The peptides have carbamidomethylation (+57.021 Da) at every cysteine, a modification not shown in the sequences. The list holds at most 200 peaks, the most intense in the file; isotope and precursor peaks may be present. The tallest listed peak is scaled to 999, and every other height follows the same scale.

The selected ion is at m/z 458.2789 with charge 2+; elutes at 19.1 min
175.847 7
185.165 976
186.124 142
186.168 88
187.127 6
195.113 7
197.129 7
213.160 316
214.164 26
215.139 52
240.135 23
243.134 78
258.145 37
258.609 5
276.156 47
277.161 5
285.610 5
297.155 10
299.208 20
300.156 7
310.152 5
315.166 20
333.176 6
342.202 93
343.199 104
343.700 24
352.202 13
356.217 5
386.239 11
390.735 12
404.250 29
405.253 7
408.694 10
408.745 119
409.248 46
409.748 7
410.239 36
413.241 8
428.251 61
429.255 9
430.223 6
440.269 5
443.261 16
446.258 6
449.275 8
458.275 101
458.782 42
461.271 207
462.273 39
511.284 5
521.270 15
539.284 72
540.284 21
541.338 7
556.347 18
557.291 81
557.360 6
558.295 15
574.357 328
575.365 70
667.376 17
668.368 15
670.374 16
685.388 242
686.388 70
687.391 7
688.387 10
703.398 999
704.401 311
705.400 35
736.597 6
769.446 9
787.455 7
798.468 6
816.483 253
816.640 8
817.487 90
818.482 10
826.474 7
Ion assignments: 276.156 is y2 +EK; 404.250 is y3 +K; 461.271 is y4 +G; 574.357 is y5 +L; 703.398 is y6 +E; 352.202 is y6^2; 816.483 is y7 +I; 408.745 is y7^2; 213.160 is b2 +VI; 342.202 is b3 +E; 769.446 is b7; 258.145 is y2-H2O; 386.239 is y3-H2O; 443.261 is y4-H2O; 556.347 is y5-H2O; 685.388 is y6-H2O; 343.199 is y6-H2O^2; 798.468 is y7-H2O; 185.165 is a2; 449.275 is precursor-H2O^2; 458.275 is precursor^2; 186.124 is internal GK; 215.139 is internal IE-CO; 243.134 is internal IE; 297.155 is internal GKE-H2O; 299.208 is internal LGK; 300.156 is internal ELG; 315.166 is internal GKE; 356.217 is internal IEL; 413.241 is internal IELG; 428.251 is internal ELGK; 186.168 is a2+i; 187.127 is internal GK+i; 214.164 is b2+i; 277.161 is y2+i; 343.700 is y6-H2O^2+i; 405.253 is y3+i; 409.248 is y7^2+i; 409.748 is y7^2+2i; 429.255 is internal ELGK+i; 462.273 is y4+i; 575.365 is y5+i; 686.388 is y6-H2O+i; 687.391 is y6-H2O+2i; 704.401 is y6+i; 705.400 is y6+2i; 817.487 is y7+i
Peptide: VIELGKEK
Estimated confidence: high, 99%
Modified residues: none; Calculated mass: 914.5437 Da; Error: -0.5 ppm; Intensity explained: 91%; Bond coverage: 7 of 7; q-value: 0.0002; Organism: Aquifex aeolicus; Neutral mass: 914.543 Da; Order taken from the database: none

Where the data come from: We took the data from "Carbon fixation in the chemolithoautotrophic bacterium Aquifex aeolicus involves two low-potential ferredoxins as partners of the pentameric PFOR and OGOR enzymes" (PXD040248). Species sampled: Aquifex aeolicus. The sample: strain: VF5; material: cells; medium: SME mineral medium with H2/CO2 and thiosulfate; time: late exponential phase; extract: soluble fraction. The proteins had been digested by trypsin. MS/MS on Q Exactive, fragmentation by HCD.